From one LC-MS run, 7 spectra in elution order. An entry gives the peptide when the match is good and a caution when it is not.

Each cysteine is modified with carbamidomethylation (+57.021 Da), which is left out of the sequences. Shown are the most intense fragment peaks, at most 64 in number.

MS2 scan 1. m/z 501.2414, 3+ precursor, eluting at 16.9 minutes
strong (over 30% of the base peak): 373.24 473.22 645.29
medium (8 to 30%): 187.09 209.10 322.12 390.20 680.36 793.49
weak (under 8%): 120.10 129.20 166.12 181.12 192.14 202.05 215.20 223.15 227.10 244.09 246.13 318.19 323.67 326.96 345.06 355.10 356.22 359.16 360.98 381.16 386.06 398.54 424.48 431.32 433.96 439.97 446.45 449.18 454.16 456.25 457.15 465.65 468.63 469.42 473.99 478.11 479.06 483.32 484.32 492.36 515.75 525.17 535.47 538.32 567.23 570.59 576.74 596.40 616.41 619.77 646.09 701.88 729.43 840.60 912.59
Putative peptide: not identified

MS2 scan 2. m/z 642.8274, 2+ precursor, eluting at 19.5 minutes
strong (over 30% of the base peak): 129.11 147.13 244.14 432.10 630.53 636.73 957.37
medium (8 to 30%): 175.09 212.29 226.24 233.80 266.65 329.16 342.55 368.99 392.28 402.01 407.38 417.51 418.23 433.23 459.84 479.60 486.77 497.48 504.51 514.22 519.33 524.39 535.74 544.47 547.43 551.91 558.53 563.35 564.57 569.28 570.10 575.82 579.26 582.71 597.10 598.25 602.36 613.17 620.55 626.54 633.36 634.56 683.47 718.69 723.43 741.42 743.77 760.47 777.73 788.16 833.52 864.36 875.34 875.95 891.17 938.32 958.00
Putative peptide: unidentified

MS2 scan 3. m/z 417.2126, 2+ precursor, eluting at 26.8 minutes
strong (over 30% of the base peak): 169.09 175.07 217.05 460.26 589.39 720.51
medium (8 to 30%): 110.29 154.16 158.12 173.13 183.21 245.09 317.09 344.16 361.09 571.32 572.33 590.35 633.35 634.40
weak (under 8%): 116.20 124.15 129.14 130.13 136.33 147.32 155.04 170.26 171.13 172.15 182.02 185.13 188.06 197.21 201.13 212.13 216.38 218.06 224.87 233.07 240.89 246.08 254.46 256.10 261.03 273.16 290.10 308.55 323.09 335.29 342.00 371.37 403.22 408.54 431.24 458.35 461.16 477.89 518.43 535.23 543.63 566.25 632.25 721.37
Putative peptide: LMEVADR 0.98
PTMs: none | Calculated mass: 832.4113 Da | Error: -0.8 ppm
Fragment matches:
- 589.39: y5+
- 217.05: a2+
- 460.26: y4+
- 175.07: y1+
- 720.51: y6+
- 590.35: y5+ isotope
- 361.09: y3+
- 245.09: b2+
- 572.33: y5-NH3+
- 571.32: y5-H2O+
- 158.12: y1-NH3+
- 344.16: y3-NH3+
- 273.16: y2-NH3+
- 461.16: y4+ isotope
- 290.10: y2+
- 721.37: y6+ isotope

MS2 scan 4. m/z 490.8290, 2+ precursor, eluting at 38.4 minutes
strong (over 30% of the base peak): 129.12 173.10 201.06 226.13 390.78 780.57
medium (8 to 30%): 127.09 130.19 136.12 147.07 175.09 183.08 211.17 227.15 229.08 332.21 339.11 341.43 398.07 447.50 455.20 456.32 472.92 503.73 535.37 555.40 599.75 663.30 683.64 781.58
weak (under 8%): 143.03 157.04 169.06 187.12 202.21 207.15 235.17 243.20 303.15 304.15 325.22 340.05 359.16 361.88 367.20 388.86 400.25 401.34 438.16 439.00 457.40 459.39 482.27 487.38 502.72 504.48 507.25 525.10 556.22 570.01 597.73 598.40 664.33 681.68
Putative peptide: TVPKVPLKV 0.80
Fragment matches:
- 173.10: a2+
- 390.78: y7++
- 780.57: y7+
- 201.06: b2+
- 456.32: y4+
- 183.08: b2-H2O+
- 781.58: y7+ isotope
- 555.40: y5+
- 683.64: y6+
- 229.08: y2-NH3+ or y4++
- 556.22: y5+ isotope
- 507.25: b5-H2O+
- 457.40: y4+ isotope

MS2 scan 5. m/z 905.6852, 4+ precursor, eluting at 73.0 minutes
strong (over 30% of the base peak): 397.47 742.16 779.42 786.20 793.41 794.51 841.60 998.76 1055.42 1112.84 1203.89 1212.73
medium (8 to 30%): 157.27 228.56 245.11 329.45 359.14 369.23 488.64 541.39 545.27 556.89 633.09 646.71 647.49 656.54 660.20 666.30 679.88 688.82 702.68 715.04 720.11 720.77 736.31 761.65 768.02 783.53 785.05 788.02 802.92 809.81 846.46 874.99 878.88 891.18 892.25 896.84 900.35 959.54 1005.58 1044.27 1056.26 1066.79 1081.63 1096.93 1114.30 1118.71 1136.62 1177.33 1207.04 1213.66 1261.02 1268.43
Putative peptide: none found

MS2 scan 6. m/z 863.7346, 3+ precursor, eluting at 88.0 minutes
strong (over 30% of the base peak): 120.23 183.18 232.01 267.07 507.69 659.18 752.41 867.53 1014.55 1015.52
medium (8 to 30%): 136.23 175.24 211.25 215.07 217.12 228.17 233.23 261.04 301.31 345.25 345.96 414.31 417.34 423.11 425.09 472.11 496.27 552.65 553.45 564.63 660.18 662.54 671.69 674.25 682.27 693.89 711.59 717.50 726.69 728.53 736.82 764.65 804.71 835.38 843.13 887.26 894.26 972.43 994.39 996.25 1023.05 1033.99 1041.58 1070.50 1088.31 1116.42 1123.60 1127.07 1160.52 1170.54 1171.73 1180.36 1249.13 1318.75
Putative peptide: unassigned

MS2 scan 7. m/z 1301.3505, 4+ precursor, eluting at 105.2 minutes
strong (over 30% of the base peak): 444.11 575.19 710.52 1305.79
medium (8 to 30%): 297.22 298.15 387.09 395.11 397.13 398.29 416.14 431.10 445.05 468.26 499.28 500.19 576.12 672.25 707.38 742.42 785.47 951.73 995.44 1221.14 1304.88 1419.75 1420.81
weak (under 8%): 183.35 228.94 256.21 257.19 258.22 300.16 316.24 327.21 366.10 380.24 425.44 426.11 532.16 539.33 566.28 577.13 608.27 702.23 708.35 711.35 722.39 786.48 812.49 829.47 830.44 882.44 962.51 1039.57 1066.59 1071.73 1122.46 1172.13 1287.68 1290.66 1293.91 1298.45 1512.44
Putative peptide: no reliable match

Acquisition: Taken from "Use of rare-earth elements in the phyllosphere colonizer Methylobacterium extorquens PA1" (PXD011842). Sampled organism(s): Methylorubrum extorquens PA1. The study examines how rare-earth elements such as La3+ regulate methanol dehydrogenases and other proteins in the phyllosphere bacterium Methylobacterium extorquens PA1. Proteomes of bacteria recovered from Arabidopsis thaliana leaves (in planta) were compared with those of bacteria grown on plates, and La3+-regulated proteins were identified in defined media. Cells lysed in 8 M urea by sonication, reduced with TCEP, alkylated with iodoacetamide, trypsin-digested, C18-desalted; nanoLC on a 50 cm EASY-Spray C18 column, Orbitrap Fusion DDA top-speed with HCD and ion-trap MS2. Experimental condition: strain: PA1; material: bacterial cells. Cleaved with trypsin. The peptide ions were fragmented by HCD; the mass spectrometer was Orbitrap Fusion. Low-resolution MS/MS; allow 0.5 m/z on fragment masses.